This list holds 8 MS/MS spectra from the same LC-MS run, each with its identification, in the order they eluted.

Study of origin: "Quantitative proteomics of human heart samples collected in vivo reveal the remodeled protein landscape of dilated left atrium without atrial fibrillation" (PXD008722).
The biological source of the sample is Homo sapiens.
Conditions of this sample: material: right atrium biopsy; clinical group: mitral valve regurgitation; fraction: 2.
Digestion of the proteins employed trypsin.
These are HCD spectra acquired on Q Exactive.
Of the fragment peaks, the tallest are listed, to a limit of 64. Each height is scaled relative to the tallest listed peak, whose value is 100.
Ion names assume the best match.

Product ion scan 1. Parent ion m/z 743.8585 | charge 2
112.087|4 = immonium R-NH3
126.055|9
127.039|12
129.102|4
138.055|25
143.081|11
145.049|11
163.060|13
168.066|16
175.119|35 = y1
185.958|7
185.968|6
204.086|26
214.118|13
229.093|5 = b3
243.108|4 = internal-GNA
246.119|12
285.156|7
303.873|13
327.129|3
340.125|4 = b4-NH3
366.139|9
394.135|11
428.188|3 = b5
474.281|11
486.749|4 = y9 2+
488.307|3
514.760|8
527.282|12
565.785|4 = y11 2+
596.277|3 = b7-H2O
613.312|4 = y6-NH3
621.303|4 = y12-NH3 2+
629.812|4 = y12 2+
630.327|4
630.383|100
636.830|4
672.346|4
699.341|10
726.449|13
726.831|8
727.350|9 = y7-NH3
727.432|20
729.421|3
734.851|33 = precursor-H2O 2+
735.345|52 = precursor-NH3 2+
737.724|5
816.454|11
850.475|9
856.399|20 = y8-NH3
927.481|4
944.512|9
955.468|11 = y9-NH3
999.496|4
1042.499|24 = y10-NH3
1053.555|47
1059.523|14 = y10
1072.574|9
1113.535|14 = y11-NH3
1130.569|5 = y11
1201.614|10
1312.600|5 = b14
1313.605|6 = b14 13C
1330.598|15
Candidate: GGNQASVENGNAGRR (prob. 90%)

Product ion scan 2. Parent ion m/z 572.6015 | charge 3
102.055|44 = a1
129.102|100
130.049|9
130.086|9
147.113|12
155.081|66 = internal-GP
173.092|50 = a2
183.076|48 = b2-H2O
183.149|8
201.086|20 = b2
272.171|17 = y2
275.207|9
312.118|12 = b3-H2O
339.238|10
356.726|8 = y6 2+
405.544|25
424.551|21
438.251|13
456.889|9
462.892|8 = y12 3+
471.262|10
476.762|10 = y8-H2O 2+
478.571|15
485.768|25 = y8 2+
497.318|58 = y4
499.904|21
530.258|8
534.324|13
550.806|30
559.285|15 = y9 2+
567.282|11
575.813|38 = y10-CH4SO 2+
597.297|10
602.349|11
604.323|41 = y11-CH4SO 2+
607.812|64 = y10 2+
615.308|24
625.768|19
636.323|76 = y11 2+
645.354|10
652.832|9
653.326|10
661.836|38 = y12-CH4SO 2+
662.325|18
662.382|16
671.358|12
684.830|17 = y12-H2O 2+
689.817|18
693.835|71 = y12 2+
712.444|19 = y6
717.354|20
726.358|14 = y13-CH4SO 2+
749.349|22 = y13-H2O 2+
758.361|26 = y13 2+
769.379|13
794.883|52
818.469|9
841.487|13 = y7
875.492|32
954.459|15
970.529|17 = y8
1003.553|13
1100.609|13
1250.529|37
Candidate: EAEDGPM[Oxidation]EESKPKPR (prob. 99%)

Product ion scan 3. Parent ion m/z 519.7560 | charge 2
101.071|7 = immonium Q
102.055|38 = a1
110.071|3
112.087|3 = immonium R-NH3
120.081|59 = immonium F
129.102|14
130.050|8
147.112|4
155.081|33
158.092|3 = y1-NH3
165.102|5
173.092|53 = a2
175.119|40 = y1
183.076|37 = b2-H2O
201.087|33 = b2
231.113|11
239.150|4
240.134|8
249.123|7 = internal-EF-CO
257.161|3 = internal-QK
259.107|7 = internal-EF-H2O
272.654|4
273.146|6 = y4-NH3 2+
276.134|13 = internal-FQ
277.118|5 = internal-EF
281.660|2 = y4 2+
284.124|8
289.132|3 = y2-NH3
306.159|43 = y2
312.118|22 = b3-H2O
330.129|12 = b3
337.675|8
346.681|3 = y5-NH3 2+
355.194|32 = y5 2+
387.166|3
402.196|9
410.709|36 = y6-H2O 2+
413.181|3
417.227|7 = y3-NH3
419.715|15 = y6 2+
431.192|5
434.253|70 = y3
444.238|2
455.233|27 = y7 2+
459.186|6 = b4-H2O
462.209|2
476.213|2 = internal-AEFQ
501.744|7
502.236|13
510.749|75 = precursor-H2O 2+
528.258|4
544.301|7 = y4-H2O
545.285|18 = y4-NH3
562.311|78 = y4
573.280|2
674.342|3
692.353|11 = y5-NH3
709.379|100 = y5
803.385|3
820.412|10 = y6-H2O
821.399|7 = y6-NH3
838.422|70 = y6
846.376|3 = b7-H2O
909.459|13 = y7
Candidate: EAEFQKMR (prob. 99%)

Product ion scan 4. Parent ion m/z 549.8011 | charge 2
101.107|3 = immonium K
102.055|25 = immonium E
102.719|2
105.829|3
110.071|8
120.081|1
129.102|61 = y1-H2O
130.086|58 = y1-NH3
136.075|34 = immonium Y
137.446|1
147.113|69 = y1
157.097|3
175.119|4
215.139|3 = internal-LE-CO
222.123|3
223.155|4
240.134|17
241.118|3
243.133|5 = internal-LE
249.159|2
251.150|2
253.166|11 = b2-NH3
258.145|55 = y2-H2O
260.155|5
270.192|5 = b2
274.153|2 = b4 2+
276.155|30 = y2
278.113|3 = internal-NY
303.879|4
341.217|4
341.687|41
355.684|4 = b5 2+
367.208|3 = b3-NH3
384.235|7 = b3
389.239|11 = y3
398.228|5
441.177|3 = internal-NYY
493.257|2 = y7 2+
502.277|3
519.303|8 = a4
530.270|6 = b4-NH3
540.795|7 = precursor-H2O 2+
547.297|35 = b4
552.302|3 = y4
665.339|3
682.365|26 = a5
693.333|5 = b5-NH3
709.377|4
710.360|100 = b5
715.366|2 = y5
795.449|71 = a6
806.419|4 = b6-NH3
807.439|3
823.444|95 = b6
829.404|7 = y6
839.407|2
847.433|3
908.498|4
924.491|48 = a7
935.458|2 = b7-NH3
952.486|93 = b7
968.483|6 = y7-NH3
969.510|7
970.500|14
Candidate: IRNYYLEK (prob. 99%)

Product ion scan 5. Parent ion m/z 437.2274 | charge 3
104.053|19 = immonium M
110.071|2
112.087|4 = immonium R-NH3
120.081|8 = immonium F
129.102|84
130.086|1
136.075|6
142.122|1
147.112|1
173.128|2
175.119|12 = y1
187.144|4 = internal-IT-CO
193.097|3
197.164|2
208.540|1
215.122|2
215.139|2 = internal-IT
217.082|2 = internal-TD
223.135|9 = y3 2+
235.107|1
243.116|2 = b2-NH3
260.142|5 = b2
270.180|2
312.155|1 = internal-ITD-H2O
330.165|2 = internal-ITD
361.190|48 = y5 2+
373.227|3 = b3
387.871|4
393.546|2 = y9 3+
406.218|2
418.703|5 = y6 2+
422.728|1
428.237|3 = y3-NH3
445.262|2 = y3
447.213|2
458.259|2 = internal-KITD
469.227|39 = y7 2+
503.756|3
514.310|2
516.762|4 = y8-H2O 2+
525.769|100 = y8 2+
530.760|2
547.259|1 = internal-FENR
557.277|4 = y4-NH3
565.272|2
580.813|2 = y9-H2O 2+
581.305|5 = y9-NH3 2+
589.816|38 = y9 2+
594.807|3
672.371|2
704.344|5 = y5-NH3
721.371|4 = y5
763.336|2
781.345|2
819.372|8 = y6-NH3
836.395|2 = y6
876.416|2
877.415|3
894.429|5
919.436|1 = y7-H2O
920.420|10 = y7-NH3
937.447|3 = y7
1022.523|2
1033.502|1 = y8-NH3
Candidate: MKITDFENRR (prob. 99%)

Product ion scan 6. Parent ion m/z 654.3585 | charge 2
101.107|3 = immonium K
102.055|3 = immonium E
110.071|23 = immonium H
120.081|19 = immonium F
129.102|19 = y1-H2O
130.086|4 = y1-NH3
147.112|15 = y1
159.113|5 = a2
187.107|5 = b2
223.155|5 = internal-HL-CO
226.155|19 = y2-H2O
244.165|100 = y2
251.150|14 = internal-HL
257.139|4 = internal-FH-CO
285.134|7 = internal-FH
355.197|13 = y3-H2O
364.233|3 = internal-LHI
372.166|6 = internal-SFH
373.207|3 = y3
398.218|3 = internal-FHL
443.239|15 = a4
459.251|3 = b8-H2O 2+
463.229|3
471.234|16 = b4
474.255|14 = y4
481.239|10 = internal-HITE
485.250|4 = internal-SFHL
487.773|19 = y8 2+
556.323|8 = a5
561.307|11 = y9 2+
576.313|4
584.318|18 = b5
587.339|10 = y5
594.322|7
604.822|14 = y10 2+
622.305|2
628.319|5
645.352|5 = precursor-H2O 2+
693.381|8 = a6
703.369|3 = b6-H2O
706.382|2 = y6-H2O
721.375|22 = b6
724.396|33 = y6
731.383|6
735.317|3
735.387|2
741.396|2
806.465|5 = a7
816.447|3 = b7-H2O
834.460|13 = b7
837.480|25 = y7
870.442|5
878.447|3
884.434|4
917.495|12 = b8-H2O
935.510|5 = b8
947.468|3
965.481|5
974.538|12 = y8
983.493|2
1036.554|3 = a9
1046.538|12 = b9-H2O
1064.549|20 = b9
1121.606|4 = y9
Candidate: VSFHLHITEPK (prob. 99%)

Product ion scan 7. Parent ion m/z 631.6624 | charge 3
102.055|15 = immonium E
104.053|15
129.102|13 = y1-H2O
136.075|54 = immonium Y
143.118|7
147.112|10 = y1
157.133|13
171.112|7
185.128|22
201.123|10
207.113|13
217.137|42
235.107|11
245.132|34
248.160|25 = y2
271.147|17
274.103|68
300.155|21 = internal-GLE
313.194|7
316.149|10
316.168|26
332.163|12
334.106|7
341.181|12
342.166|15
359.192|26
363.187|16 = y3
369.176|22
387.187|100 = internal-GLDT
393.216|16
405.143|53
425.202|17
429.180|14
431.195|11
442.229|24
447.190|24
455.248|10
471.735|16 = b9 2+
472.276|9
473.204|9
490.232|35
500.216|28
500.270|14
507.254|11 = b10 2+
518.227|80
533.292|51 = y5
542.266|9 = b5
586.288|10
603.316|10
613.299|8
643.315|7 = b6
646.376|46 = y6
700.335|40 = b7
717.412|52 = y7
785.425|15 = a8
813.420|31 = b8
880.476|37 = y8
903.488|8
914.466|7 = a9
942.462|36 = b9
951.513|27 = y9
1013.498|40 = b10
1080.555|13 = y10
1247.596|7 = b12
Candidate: AGREQTGLEAYALGLDTK (prob. 99%)

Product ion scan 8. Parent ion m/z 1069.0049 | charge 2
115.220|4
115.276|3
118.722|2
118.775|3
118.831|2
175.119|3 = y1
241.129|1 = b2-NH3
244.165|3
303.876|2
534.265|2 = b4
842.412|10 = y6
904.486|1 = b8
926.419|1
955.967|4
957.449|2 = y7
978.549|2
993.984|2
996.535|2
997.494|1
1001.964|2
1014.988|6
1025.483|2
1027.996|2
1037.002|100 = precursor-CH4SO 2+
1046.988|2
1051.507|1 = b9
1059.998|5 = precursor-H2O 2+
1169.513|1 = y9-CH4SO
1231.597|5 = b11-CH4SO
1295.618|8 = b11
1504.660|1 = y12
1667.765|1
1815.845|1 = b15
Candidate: TRFEVTGLM[Oxidation]EDTQYQFR (prob. 99%)